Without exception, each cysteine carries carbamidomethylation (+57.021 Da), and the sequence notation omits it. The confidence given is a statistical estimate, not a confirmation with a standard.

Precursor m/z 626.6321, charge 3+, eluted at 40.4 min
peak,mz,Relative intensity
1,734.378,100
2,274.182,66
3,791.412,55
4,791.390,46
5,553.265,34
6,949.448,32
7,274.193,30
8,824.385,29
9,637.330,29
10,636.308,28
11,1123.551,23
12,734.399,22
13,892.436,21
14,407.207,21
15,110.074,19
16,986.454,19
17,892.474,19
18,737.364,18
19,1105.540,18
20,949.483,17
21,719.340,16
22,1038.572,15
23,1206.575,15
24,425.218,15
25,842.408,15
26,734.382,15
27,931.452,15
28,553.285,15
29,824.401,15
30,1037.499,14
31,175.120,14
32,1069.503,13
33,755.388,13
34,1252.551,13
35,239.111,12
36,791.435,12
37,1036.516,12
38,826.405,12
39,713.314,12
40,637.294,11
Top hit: HTSVQTTSSGTGPFTDVR
How sure: almost certain
Calculated mass: 1876.8915 Da; Mass error: -9.1 ppm; Bond coverage: 12 of 17; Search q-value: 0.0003; Measured neutral mass: 1876.874 Da
Annotation: {"imm. H": 110.07, "y1": 175.12, "b2": 239.11, "y2": 274.18, "b4-H2O": 407.21, "b4": 425.22, "b5": 553.27, "b6-H2O": 636.31, "b6-NH3": 637.29, "y5": 637.33, "y6": 734.38, "b7-H2O": 737.36, "y7": 791.41, "b8-H2O": 824.39, "b8": 842.41, "y8": 892.44, "y9-H2O": 931.45, "y9": 949.48, "b10": 986.45, "y10": 1036.52, "b11-H2O": 1069.50, "y11-H2O": 1105.54, "y11": 1123.55, "y12-H2O": 1206.58}

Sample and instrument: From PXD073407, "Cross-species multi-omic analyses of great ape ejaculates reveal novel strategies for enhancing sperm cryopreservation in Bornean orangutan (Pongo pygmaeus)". The study's record names Pan troglodytes and Pongo pygmaeus. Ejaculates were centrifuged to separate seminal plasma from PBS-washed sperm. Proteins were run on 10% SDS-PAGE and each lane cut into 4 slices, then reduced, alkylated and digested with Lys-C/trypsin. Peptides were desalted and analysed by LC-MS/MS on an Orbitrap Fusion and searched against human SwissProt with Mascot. Sample details: material: sperm cells. Proteins were cut into peptides with trypsin. What were the spectra measured on? Orbitrap Fusion.